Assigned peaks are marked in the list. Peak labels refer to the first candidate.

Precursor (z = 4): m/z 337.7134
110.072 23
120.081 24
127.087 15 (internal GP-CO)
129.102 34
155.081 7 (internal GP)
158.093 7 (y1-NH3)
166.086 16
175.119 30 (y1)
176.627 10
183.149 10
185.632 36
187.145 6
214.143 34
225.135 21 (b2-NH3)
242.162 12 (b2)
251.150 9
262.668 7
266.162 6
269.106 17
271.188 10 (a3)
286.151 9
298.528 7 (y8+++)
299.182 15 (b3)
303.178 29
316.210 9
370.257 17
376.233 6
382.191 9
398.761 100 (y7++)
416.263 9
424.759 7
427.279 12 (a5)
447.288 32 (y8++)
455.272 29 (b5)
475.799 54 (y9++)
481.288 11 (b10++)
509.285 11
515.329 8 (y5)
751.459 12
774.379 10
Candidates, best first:
#1 GR(me2)GVGPPR(me2)GALVR, probability 90%
Mods: dimethylation on R2 and dimethylation on R8
Chemical formula: C59H106N22O14
Precursor error: -1.0 ppm
Share of listed intensity explained: 51%
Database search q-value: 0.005
Neutral mass: 1346.824 Da
Residues the ladder does not order: G1-R2, P7-R8, G9-A10, L11-V12

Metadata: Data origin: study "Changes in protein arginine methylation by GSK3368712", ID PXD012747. The sample comes from Homo sapiens. Enzyme: trypsin. Fragmentation technique: HCD.